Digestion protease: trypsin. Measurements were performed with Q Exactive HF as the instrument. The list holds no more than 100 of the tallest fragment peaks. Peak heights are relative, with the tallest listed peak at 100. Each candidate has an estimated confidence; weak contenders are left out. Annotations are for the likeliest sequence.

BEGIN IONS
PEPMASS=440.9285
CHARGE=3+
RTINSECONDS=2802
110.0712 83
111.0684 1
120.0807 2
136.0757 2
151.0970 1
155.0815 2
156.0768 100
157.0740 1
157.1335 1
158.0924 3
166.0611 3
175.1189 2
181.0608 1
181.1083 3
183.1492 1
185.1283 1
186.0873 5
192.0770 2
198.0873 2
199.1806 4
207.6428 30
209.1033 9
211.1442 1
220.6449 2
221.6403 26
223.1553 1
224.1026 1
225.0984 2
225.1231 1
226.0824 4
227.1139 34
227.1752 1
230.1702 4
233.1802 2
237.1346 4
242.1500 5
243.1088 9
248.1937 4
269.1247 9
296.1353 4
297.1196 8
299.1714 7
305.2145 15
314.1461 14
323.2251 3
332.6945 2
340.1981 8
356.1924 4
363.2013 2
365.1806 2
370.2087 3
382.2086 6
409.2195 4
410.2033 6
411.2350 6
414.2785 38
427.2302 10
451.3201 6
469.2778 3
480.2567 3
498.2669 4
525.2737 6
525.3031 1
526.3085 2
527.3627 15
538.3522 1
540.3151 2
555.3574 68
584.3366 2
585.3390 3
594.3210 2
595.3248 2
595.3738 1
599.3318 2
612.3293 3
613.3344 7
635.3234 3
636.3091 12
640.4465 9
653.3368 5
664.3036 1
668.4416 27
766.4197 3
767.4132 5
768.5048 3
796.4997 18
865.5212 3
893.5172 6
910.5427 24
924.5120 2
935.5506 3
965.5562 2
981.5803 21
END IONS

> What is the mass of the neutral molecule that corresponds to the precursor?
It comes to 1319.764 Da, via (m/z − 1.00728) × 3.

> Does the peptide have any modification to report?
Yes, specifically a TMTpro tag on the N-terminus.

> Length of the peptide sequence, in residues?
9 amino acid residues.

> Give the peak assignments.
156.0768 y1+ +H, 227.1139 y2+ +A, 340.1981 y3+ +L, 411.2350 y4+ +A, 525.2737 y5+ +N, 653.3368 y6+ +Q, 766.4197 y7+ +I, 221.6403 b1++ +[TMTpro]-H, 555.3574 b2+ +I, 668.4416 b3+ +I, 796.4997 b4+ +Q, 910.5427 b5+ +N, 981.5803 b6+ +A, 209.1033 y2-H2O+, 636.3091 y6-NH3+, 893.5172 b5-NH3+, 414.2785 a1+, 527.3627 a2+, 640.4465 a3+, 768.5048 a4+, 157.1335 int(AL-CO), 158.0924 int(NA-CO), 185.1283 int(AL), 186.0873 int(NA), 199.1806 int(II-CO), 227.1752 int(II), 242.1500 int(IQ), 243.1088 int(QN), 299.1714 int(NAL), 314.1461 int(QNA), 356.1924 int(IQN), 370.2087 int(NALA), 427.2302 int(IQNA), 469.2778 int(IIQN), 110.0712 Imm-H, 305.2145 intact tag

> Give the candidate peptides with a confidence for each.
[TMTpro]-HIIQNALAH (confidence 99%)

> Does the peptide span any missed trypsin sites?
Zero missed sites.

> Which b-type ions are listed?
b1, b2, b3, b4, b5 and b6.

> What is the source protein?
Calmodulin-regulated spectrin-associated protein 2 (Camsap2, D4AEC2), residues 1344 to 1352.